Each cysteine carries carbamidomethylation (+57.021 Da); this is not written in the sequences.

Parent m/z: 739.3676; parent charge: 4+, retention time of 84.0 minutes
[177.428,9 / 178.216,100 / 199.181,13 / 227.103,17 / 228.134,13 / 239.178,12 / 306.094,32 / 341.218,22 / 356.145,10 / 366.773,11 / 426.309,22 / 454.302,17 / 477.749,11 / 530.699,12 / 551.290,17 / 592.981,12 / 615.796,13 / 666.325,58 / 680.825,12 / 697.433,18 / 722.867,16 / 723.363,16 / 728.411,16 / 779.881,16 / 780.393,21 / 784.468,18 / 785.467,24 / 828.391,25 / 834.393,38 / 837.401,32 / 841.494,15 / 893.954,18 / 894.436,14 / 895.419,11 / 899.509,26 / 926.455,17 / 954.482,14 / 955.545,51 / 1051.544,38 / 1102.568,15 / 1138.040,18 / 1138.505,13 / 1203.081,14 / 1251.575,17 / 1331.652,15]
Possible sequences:
1. GLLGLPEEETELDNLTEFNTAHNK[GG]R	strong
Modified residues: a diglycine remnant of ubiquitin on K24
Monoisotopic mass: 2953.4417 Da
Backbone bonds with an ion: 11 of 24
Source protein: Nuclear inhibitor of protein phosphatase 1 (PPP1R8, Q12972)
Protein's organism: Homo sapiens
Precursor neutral mass: 2953.441 Da
Assignments: y10++ 666.325; y20+++ 834.393; y13++ 837.401; y13-H2O++ 828.391; b4 341.218; a5 426.309; y14++ 893.954; y18++ 1138.040; y8++ 551.290; b5 454.302; y11++ 13C 723.363; y11++ 722.867; y12++ 779.881; y10 1331.652; y7 954.482; y9++ 615.796; y7++ 477.749; int. PEE 356.145

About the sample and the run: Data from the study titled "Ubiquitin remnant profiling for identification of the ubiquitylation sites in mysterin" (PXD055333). Biological source: Homo sapiens. Experimental condition: strain: HEK293T; material: cells; genotype: mysterin RING finger mutant (H4014N) overexpression; extract: K-ε-GG ubiquitin remnant peptide enrichment. Protease for the digest: trypsin. MS instrument: Orbitrap Fusion Lumos | fragmentation: HCD.